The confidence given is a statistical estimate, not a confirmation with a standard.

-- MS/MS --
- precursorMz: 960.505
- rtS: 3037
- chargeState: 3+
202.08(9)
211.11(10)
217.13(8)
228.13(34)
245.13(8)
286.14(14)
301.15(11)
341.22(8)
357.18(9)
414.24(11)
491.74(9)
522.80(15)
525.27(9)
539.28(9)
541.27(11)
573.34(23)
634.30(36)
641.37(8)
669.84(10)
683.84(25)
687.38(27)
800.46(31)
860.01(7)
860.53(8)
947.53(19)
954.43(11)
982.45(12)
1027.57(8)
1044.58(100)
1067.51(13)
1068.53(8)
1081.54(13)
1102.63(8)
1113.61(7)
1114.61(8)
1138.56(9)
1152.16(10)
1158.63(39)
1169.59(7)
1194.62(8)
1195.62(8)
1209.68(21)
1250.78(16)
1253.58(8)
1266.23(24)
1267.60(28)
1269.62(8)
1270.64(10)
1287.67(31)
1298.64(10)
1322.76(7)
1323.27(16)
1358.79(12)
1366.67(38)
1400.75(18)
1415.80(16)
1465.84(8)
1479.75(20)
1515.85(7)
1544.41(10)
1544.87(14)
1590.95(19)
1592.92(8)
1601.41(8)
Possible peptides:
- LGDPAEYAHLAQ(deam)VIIENPFLNGEVIR - firm, 98%
Modifications: deamidation on Q12; Explained intensity: 58%; Backbone bonds with an ion: 14 of 25; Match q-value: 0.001; Source protein: 3-hydroxyacyl-CoA dehydrogenase type-2 (HSD17B10, A0A8D1WB63); Observed mass: 2878.493 Da; Residues whose order the peaks leave open: L1-D3, P4-H9, G22-R26
Ions assigned: 1044.58 y9 | 1158.63 y10 | 1366.67 b13 | 634.30 b12++ | 228.13 int LN | 800.46 y7 | 1287.67 y11 | 1267.60 b12 | 687.38 y6 | 683.84 b13++ | 573.34 y5 | 1479.75 b14 | 947.53 y8 | 1400.75 y12 | 522.80 y9++ | 286.14 b3 | 1067.51 b10 | 954.43 b9 | 1270.64 y11-NH3 | 1138.56 b11 | 357.18 int IEN | 245.13 int PF | 217.13 int PF-CO | 1027.57 y9-NH3

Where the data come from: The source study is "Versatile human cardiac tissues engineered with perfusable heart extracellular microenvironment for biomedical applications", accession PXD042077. Biological source: Sus scrofa domesticus. Sample conditions: material: decellularized heart extracellular matrix hydrogel. The protease used was trypsin. Instrument = Q Exactive HF; fragmentation = HCD.